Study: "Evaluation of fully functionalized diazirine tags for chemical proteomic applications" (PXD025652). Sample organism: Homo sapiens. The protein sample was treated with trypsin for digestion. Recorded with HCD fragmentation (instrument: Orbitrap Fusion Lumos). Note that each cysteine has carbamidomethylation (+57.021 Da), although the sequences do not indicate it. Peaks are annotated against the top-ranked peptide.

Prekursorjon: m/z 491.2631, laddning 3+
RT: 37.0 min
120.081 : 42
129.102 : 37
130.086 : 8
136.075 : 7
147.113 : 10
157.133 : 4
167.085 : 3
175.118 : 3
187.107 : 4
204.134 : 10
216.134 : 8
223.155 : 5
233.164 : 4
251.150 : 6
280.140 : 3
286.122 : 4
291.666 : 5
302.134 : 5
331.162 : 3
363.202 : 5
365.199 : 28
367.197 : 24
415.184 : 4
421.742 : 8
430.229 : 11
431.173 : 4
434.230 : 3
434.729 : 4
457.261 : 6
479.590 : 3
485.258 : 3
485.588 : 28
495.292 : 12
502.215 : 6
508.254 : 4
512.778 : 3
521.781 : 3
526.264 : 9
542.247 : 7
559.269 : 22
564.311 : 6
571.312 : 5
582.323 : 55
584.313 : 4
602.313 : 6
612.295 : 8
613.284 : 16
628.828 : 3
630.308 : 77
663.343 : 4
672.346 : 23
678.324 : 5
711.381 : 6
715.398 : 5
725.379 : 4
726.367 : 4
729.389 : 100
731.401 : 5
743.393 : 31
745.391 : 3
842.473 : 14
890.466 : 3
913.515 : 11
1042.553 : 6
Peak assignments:
mz,ion
120.08,imm F
129.10,y(1)-H2O
130.09,y(1)-NH3
136.08,imm Y
147.11,y(1)
187.11,y(2)-NH3
204.13,y(2)
216.13,b(2)
280.14,b(5)++
291.67,y(5)++
302.13,internal-SDV
331.16,b(3)
363.20,internal-FSK
365.20,y(6)++
367.20,y(3)
415.18,internal-DVEA
421.74,y(7)++
430.23,b(4)
431.17,internal-SDVE
457.26,y(8)++
485.26,precursor-H2O+++
485.59,precursor-NH3+++
495.29,y(4)
512.78,y(9)-H2O++
521.78,y(9)++
526.26,internal-FSKY
542.25,b(5)-NH3
559.27,b(5)
564.31,y(5)-H2O
571.31,y(10)++
582.32,y(5)
602.31,a(6)
612.30,b(6)-H2O
613.28,b(6)-NH3
628.83,y(11)++
630.31,b(6)
663.34,b(12)++
672.35,y(12)++
711.38,y(6)-H2O
715.40,a(7)
725.38,b(7)-H2O
726.37,b(7)-NH3
729.39,y(6)
743.39,b(7)
842.47,y(7)
890.47,b(8)
913.52,y(8)
1042.55,y(9)
Proposed sequence: KSDVEAIFSKYGK (confidence 0.99)
Mods: none
Elemental formula: C67H106N16O21
Calculated mass: 1470.7718 Da
Error: -3.0 ppm
Share of listed intensity explained: 91%